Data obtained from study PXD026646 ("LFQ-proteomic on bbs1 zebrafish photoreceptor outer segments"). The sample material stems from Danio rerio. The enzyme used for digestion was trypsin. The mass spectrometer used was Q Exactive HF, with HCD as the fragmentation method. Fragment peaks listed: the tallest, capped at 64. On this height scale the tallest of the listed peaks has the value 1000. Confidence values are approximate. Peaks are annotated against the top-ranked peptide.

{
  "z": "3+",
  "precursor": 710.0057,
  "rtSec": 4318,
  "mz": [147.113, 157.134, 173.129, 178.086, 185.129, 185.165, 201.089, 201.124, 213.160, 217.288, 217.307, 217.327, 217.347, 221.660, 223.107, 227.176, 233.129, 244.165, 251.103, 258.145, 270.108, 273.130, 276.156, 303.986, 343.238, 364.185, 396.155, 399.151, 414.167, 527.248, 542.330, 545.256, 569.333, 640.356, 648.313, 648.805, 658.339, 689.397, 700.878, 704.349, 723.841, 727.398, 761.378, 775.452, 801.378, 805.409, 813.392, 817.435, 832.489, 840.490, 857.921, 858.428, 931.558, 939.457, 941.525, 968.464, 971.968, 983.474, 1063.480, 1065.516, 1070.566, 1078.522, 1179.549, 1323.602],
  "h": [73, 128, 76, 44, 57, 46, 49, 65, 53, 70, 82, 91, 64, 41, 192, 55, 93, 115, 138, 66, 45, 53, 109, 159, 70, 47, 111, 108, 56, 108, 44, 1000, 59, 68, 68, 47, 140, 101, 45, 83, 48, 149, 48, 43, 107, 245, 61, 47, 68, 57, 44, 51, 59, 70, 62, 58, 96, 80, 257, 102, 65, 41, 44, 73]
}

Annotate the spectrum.
y1 = 147.113; y2 = 276.156; y5 = 545.256; y5++ = 273.130; y6 = 658.339; y7 = 805.409; y8 = 968.464; y9 = 1065.516; y10 = 1179.549; y14++ = 801.378; y15++ = 857.921; y16++ = 939.457; b2 = 251.103; b3 = 414.167; b4 = 527.248; b9 = 1063.480; b11 = 1323.602; y2-H2O = 258.145; b3-H2O = 396.155; a2 = 223.107; int(LV-CO) = 185.165; int(LV) = 213.160; int(PGD) = 270.108; int(SYL) = 364.185; int(PGDE) = 399.151; y15++ isotope = 858.428

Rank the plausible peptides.
YSYLVGHENPYFIPGDEK (prob. 99%)

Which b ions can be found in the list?
b2, b3, b4, b9 and b11.

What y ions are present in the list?
y1, y2, y5, y6, y7, y8, y9, y10, y14, y15 and y16.